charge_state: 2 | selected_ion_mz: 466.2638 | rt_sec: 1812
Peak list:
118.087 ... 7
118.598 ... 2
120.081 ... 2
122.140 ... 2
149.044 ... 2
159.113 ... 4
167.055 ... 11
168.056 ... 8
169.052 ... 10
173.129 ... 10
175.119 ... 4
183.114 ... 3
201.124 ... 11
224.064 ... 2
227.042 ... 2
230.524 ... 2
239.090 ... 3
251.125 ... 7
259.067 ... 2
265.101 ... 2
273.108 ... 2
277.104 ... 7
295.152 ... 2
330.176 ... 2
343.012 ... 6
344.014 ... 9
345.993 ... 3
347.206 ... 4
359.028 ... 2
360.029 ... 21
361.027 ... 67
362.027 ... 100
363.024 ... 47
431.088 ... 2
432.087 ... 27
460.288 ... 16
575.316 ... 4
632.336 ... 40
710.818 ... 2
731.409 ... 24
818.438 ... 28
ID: LSVGDITAR, probability 99%
Mods: none
Formula: C39H70N12O14
Precursor error: -0.4 ppm
Backbone bonds with an ion: 7 of 8
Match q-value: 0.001
Source protein: ABC-type transport system, iron-family extracellular solute-binding protein (CD630_35250, Q181C3)
Location: 74-82
Protein's organism: Clostridioides difficile
Measured neutral mass: 930.513 Da
Order taken from the database: T7-A8
Marked peaks:
- 175.119: y1
- 347.206: y3
- 460.288: y4
- 575.316: y5
- 632.336: y6
- 731.409: y7
- 818.438: y8
- 201.124: b2
- 330.176: y3-NH3
- 183.114: b2-H2O
- 173.129: a2

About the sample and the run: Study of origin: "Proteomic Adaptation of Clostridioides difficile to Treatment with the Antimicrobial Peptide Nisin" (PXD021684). Sample organism: Clostridioides difficile 630. Sample conditions: strain: 630Δerm; genotype: wild type; material: cells; medium: brain heart infusion; treatment: none (control, before nisin); time: 0 min; extract: membrane fraction; method: Q Exactive, top10 DDA. Proteins were digested with trypsin. Precursor fragmentation: HCD.